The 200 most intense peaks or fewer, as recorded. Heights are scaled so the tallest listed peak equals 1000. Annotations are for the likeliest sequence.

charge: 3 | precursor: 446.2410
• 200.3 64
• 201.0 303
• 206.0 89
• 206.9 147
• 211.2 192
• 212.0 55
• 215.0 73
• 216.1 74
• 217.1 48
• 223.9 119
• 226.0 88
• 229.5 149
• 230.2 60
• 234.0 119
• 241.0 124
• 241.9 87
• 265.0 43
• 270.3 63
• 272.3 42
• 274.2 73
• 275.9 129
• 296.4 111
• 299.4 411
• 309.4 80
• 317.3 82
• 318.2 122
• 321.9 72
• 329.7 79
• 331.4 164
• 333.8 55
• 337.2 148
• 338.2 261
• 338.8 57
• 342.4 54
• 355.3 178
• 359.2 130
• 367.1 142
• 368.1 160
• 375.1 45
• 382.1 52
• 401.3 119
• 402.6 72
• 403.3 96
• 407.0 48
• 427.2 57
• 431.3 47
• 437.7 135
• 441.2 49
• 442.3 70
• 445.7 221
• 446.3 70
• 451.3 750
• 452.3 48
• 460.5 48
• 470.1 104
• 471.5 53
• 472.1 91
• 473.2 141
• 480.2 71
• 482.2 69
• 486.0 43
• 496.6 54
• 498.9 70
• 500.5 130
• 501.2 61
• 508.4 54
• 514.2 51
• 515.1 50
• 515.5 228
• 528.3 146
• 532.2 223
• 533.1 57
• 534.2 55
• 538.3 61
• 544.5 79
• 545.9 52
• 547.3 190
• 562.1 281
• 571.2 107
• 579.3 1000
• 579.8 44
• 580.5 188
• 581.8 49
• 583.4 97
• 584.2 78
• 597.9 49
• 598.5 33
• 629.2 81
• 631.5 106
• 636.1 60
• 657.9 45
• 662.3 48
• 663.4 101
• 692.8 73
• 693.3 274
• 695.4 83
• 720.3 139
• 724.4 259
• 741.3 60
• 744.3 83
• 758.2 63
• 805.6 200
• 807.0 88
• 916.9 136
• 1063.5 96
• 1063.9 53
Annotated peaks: y2 (338.2), y3 (451.3), y4 (579.3), y6 (805.6), y8 (1063.5), b3 (274.2), b5 (532.2), b9(2+) (500.5), y6(2+) or b4 (403.3), y3 13C (452.3), b5 13C (533.1)
Proposed peptide: SSVEELLQIYR (0.99)
Molecular formula: C59H97N15O20
Monoisotopic mass: 1335.7034 Da
Precursor error: -1.7 ppm
Matched intensity: 24%
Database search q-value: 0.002
Precursor neutral mass: 1335.701 Da
Stretches of unproven order: S1-V3, Y10-R11

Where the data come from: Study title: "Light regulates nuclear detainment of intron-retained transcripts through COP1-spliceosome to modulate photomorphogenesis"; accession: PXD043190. The sample was taken from Arabidopsis thaliana. Sample conditions: genotype: DCS6 overexpression (YFP tag); treatment: immunoprecipitation bait DCS6 (YFP tag). The sample was digested using trypsin. Precursors were fragmented using HCD; instrument: Orbitrap Fusion. Expect fragment mass errors of up to 0.5 m/z.